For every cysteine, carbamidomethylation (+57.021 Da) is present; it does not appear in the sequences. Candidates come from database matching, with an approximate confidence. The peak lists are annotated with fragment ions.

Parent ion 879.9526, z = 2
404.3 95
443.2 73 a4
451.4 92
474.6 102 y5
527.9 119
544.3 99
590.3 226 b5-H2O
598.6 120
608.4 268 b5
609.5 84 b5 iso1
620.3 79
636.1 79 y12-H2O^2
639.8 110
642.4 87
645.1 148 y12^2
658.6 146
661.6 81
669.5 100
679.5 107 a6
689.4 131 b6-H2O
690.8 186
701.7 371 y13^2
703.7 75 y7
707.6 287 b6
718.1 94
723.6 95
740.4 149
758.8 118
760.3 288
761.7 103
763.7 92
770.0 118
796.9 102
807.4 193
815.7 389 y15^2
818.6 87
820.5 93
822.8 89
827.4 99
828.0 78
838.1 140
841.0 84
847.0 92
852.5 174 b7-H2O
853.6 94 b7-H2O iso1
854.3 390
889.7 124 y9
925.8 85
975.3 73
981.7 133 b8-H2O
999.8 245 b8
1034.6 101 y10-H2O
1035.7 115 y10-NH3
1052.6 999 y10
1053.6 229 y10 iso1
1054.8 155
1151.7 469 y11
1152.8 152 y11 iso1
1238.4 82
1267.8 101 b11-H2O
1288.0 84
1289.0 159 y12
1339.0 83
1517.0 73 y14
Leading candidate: ELDLHVYEGTKAAQGK (prob. 99%)
Modified residues: none
Elemental formula: C77H123N21O26
Error: -2.4 ppm
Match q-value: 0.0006
Protein: Polymeric immunoglobulin receptor (PIGR, A0A8V1ACV0)
Order taken from the database: T10-K11, A12-K16

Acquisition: Taxon: Gallus gallus. The study asks how the proteome of the hen egg vitelline membrane changes during 28 days of egg storage at 4 °C and at 20 °C. Membranes from freshly laid eggs and from stored eggs were pooled (six pools of four eggs per condition) and analysed by label-free GeLC-MS/MS in technical triplicate. Sample conditions: strain: Lohmann Tradition laying hens; material: egg vitelline membrane; time: 28 days storage; treatment: storage at 4 °C. The enzyme used for digestion was trypsin. Instrument of acquisition: LTQ Orbitrap Velos. MS2 resolution: low (0.5 m/z tolerance).